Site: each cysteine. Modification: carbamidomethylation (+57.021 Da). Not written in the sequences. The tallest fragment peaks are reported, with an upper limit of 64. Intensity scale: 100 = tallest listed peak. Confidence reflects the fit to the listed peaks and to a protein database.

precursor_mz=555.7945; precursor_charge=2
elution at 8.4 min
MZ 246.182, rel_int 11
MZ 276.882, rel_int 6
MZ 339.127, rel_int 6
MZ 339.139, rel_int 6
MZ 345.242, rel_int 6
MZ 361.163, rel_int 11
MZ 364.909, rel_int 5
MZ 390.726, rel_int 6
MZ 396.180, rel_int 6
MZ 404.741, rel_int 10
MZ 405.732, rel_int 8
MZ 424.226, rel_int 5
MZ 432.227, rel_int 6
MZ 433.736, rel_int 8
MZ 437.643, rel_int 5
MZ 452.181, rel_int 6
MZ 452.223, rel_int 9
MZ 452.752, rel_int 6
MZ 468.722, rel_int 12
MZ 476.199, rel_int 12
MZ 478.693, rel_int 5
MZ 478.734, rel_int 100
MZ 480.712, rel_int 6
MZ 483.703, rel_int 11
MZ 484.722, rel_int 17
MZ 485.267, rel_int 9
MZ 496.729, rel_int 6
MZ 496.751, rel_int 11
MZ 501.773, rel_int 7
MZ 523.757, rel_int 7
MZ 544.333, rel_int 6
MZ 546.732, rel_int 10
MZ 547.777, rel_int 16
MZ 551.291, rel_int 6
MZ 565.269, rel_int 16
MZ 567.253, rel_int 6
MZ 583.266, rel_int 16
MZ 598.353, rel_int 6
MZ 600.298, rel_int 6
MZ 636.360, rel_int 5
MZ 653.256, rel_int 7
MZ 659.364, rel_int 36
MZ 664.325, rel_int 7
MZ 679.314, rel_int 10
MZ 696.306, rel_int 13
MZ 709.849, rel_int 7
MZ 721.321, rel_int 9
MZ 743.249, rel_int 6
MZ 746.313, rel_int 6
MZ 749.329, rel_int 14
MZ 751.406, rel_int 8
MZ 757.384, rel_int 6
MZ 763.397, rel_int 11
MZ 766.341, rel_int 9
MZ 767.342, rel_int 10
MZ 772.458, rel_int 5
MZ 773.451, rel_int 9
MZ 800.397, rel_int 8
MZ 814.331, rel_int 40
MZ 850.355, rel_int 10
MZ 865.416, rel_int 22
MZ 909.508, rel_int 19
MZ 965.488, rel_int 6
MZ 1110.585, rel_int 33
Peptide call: SNHIDQAVVK - firm
PTMs: none | Chemical formula: C47H79N15O16 | Precursor mass error: -7.6 ppm | Matched intensity: 24% | Cleavages seen: 6 of 9 | Protein match: Microtubule actin crosslinking factor 1 (MACF1, A0AAA9T0L5) | Residues: 4677-4686 | Measured neutral mass: 1109.574 Da
What each peak is:
- 246.182: y2
- 339.139: b3
- 424.226: a4
- 452.223: b4
- 567.253: b5
- 659.364: y6
- 749.329: b7-NH3
- 766.341: b7
- 772.458: y7
- 865.416: b8
- 909.508: y8
- 1110.585: parent

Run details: This one is from Bos taurus. Recorded for this sample: strain: Holstein (donor dams); material: pooled embryos; setting: developed in vivo; time: blastocyst. The proteins underwent trypsin digestion. These spectra were measured on timsTOF Pro.